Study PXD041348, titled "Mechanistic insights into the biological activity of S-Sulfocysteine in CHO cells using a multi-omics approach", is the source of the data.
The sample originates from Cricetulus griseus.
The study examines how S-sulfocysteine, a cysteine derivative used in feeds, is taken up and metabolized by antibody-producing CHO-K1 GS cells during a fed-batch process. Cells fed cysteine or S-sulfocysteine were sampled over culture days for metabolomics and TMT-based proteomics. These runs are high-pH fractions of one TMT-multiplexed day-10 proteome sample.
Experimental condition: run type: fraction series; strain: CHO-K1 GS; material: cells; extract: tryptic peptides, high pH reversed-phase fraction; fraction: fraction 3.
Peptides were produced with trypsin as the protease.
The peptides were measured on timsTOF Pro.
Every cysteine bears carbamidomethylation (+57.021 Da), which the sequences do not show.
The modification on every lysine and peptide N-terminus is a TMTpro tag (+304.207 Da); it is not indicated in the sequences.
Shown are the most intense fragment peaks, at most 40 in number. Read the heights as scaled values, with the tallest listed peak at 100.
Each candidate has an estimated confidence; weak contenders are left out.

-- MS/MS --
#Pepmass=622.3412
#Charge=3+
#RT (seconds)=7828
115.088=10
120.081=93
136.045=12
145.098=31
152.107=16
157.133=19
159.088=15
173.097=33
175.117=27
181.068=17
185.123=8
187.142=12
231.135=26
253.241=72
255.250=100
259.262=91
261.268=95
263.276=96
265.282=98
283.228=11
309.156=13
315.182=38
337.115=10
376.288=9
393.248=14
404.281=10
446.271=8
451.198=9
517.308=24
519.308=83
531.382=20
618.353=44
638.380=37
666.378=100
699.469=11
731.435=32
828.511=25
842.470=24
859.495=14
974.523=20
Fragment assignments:
m/z 175.117: y1 +R
m/z 446.271: y4 +LTG
m/z 517.308: y5 +A
m/z 618.353: y6 +T
m/z 731.435: y7 +L
m/z 859.495: y8 +Q
m/z 974.523: y9 +D
m/z 404.281: b1 +V
m/z 519.308: b2 +D
m/z 666.378: b3 +F
m/z 842.470: y8-NH3
m/z 376.288: a1
m/z 638.380: a3
m/z 120.081: F immonium
Possible identities:
  VDFPQDQLTALTGR, 99%
Modified residues: only the fixed ones
Elemental formula: C76[13C]7H134N20[15N]2O26
Error: +0.1 ppm
Share of listed intensity explained: 37%
Bond coverage: 10 of 13
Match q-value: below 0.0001
Neutral mass: 1864.002 Da
Order not shown by the fragments: P4-Q5, L11-G13